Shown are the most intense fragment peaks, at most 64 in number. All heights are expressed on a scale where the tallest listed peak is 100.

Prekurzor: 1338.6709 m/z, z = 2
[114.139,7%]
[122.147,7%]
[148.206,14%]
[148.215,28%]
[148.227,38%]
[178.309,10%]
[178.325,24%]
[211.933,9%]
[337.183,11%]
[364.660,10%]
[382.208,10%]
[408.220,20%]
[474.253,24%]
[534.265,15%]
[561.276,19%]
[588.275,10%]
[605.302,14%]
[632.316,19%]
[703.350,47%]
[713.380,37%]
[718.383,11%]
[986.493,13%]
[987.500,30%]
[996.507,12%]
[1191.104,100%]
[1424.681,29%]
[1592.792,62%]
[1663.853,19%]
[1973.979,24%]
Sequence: H(+15.99)AAPPAAAPAAAAPAPQQEGTAPAAPTEK
Certainty: 0.35
Identified fragments:
- 1191.104: y26^2
- 1592.792: y16
- 703.350: b8
- 713.380: y7
- 987.500: y21^2
- 1424.681: y14
- 474.253: y4
- 1973.979: y21
- 408.220: int PPAAA
- 632.316: b7
- 561.276: b6
- 1663.853: y17
- 337.183: int AAPP
- 382.208: int PAAAA

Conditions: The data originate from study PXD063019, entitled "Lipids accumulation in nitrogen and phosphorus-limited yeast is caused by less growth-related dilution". Species in the dataset: Yarrowia lipolytica and Rhodotorula toruloides. The sample: strain: IFO0880; material: cells; method: label-free data-dependent acquisition, Orbitrap Fusion Lumos. The proteins had been digested by trypsin. Fragmentation was done with HCD.